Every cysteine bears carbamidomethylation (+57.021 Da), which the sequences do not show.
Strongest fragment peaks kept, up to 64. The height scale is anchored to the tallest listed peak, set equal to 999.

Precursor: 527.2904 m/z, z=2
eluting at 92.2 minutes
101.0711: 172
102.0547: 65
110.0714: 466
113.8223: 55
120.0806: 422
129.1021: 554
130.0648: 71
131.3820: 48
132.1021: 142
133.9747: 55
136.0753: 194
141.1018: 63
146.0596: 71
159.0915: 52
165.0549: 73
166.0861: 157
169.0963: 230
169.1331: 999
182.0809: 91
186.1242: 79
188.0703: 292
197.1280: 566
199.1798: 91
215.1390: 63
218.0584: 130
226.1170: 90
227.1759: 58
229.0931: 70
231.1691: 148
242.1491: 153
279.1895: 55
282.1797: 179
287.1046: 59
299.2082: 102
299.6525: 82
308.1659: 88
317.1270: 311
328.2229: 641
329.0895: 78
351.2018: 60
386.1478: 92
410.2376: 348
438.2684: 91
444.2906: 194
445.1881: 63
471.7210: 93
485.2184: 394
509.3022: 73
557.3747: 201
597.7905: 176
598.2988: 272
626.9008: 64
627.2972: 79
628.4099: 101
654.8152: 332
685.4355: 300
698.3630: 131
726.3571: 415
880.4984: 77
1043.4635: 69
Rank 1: CGVPAIQPVL
Match confidence: 0.99
Formula: C47H80N12O13S
Calculated monoisotopic mass: 1052.5689 Da
Mass error: -2.5 ppm
Matched intensity: 31%
Cleavages seen: 7 of 9
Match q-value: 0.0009
Neutral mass: 1052.566 Da
Fragment assignments:
mz,ion
132.1021,y1
231.1691,y2
328.2229,y3
218.0584,b2
317.1270,b3
485.2184,b5
598.2988,b6
726.3571,b7
438.2684,y4-H2O
698.3630,a7
282.1797,PAI internal
410.2376,PAIQ internal
101.0711,immonium Q
Likely interfering peptide: HKSLERAEAGDNLGALVRGL/4 at m/z 527.29, with y4 444.2906, y5 557.3747, y6 628.4099, y7 685.4355

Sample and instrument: The origin of the sample is Homo sapiens. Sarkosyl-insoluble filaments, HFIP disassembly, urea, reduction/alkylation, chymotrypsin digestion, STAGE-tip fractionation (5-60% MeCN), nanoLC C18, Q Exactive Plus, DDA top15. Sample conditions: material: prefrontal cortex, sarkosyl-insoluble filament extract; clinical group: FTLD-TDP type C; extract: sarkosyl-insoluble, chymotrypsin digest; fraction: 5. Proteins were digested with chymotrypsin. Which instrument and fragmentation? Q Exactive Plus and HCD.